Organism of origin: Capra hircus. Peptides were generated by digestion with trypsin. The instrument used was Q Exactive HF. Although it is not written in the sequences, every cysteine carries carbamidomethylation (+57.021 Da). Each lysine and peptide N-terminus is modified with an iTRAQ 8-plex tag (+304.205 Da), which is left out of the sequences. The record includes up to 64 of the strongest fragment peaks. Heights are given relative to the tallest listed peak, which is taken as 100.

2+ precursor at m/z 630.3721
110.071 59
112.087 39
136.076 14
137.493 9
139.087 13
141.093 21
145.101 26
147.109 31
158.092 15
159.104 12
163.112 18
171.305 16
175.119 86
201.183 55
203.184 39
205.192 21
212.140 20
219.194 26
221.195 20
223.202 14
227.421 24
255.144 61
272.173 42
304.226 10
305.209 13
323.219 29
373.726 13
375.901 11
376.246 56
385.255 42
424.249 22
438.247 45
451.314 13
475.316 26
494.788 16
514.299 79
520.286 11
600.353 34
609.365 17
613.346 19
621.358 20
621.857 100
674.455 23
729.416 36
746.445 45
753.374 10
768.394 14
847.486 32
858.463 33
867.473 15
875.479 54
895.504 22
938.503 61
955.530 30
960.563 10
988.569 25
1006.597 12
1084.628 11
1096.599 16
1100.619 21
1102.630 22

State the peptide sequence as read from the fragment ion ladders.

The neutral mass calculated from the precursor m/z 630.3721 and charge 2+ is 1258.730 Da.

y series (read from the C-terminus; start 19.018, water plus a proton):
y1 175.119: +156.101 = R
y2 272.173: +97.054 = P
y3 385.255: +113.082 = L/I
y4 514.299: +129.044 = E
The gap from the last y ion to the whole peptide (MH+) is 745.44, which corresponds to a stretch that the mass alone does not identify

The b series is read from the N-terminus and starts from a proton (1.007):
b1 376.246: +375.239 = A with the terminal +304.21
b2 475.316: +99.070 = V
b4 746.445: +271.129 = a mass that would fit D + R
b5 875.479: +129.034 = E
b6 988.569: +113.090 = L/I
Delta mass, final b ion to full peptide (MH+ minus water): 253.16 = a mass that would fit P + R

So far the sequence reads AV[gap 271.129]ELPR, with masses in place of the unread parts. I and L are not distinguished.

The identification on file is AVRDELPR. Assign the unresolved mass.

RD accounts for the 271.129 gap (calc. 271.128).
Whole peptide: calculated 1258.730 Da, measured 1258.730.

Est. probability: 0.99
Annotation: 112.087 -> immonium R-NH3; 158.092 -> y1-NH3; 175.119 -> y1; 255.144 -> y2-NH3; 272.173 -> y2; 373.726 -> b4++; 376.246 -> b1; 385.255 -> y3; 438.247 -> b5++; 475.316 -> b2; 494.788 -> b6++; 514.299 -> y4; 621.857 -> prec-NH3++; 729.416 -> b4-NH3; 746.445 -> b4; 768.394 -> y6-NH3; 847.486 -> a5; 858.463 -> b5-NH3; 867.473 -> y7-NH3; 875.479 -> b5; 988.569 -> b6